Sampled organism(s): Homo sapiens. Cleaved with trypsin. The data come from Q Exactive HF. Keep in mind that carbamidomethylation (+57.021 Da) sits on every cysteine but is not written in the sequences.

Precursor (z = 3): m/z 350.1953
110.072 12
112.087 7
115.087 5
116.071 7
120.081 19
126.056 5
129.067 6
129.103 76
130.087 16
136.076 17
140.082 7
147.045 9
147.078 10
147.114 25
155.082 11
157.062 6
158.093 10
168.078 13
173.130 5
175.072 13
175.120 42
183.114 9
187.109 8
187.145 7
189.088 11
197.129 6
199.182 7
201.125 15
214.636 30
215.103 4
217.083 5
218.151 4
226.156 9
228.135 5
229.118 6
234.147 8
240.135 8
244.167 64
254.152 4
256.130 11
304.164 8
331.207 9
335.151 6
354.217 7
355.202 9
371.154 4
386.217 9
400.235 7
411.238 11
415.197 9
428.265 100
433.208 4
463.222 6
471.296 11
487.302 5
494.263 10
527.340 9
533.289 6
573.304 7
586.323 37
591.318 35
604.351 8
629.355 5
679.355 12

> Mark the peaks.
129.103 (y1-H2O), 130.087 (y1-NH3), 136.076 (Y immonium), 147.114 (y1), 173.130 (a2), 183.114 (b2-H2O), 201.125 (b2), 234.147 (y2), 494.263 (y4), 573.304 (y5-H2O), 591.318 (y5)

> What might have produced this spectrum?
LSEKPPYSK - confident

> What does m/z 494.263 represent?
m/z 494.263 is assigned as y4, that is, the last 4 residues (PYSK), charge 1+.

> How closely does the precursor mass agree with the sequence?
Theoretical m/z 350.1940; mass error +3.8 ppm.

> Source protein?
Pleckstrin homology-like domain family B member 2 (PHLDB2, Q86SQ0), residues 142 to 150.

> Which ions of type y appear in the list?
y1, y2, y4 and y5.